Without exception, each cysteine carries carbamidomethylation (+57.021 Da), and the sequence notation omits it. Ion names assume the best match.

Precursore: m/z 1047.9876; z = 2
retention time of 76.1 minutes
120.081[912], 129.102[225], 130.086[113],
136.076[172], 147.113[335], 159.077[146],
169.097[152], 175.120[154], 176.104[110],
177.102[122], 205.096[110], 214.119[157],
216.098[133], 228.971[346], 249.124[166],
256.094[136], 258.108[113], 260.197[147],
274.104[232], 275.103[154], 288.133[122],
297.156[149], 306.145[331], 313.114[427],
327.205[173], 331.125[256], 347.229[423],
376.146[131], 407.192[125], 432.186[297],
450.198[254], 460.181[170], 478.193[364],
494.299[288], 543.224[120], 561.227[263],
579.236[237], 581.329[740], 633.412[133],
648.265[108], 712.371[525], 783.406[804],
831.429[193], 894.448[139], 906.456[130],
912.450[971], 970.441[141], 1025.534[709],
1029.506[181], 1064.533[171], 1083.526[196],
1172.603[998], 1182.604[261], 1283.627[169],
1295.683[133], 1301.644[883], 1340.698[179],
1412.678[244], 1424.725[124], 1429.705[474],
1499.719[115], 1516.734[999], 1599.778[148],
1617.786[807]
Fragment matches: -
Candidates, best first: unidentified

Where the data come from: Sample conditions: organism: Metallosphaera javensis and Candidatus Micrarchaeota ARM-1; material: whole cells; treatment: co-culture with symbiont ARM-1. Proteolysis was carried out with trypsin. Fragmentation: HCD; instrument: Orbitrap Exploris 480.